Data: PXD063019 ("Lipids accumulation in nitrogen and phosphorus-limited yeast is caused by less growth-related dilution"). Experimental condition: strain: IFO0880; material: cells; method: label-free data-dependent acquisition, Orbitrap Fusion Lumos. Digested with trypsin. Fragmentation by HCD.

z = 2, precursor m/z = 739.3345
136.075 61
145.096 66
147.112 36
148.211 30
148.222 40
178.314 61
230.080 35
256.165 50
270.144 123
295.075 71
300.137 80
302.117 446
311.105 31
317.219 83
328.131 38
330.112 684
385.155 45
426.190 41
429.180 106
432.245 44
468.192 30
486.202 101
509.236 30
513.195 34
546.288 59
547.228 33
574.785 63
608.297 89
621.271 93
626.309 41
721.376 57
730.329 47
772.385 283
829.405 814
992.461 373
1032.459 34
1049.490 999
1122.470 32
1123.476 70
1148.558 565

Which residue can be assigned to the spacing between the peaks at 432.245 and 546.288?
A gap of 114.043 fits asparagine (N), residue mass 114.043.

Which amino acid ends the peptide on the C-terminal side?
Lysine (K)

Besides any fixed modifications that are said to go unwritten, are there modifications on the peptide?
The answer is yes: N-ethylmaleimide on C2.

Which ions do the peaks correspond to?
147.112 y1 +K | 317.219 y3 +GL | 432.245 y4 +D | 546.288 y5 +N | 772.385 y7 +PE | 829.405 y8 +G | 992.461 y9 +Y | 1049.490 y10 +G | 1148.558 y11 +V | 574.785 y11^2 | 330.112 b2 +TC(nem) | 429.180 b3 +V | 486.202 b4 +G | 1032.459 y10-NH3 | 468.192 b4-H2O | 302.117 a2 | 730.329 p-H2O^2 | 300.137 int(C(nem)V-CO) | 328.131 int(C(nem)V) | 385.155 int(C(nem)VG) | 513.195 int(PENDG) | 136.075 imm(Y)

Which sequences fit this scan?
TC(nem)VGYGPENDGLK (very high, 99%)

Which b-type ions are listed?
b2, b3 and b4.